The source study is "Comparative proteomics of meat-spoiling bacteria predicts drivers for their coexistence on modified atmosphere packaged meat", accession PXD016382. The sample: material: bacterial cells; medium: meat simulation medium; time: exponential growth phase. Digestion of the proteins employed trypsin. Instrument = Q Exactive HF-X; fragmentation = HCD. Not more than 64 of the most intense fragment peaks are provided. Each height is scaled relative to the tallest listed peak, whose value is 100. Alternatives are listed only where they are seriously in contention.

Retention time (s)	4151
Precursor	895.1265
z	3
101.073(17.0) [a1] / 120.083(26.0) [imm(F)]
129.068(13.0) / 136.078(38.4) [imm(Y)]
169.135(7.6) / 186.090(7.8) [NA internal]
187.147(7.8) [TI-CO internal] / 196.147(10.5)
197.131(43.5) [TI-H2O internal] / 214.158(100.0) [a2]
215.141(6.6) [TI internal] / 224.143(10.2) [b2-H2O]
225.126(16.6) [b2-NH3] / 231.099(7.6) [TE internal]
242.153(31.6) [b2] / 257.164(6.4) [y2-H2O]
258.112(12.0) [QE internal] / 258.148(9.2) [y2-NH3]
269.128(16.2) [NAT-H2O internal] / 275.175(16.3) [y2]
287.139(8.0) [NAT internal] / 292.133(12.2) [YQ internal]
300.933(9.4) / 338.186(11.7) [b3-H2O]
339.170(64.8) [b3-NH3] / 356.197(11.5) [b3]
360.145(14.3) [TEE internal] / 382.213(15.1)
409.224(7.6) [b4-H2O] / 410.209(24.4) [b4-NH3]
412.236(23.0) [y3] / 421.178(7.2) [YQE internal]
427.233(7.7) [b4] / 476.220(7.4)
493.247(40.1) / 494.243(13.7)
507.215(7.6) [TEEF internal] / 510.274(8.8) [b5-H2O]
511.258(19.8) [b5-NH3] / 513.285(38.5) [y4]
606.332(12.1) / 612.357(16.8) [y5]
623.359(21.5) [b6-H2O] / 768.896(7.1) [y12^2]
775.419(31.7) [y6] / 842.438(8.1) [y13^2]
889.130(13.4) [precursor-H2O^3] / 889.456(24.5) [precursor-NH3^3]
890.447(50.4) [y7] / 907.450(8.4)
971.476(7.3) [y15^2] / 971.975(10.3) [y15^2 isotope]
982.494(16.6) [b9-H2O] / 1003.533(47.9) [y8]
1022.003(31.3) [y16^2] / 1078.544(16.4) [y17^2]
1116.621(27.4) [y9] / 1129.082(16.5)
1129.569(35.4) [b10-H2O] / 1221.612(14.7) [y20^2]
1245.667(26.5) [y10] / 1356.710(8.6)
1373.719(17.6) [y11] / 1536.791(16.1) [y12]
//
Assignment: QINATITEEFYQELLDYVTHQK
Estimated probability: 99%
Mods: none; Chemical formula: C121H183N29O40; Precursor mass error: +14.9 ppm; Explained intensity: 87%; Bonds covered: 18 of 21; Protein's organism: Carnobacterium divergens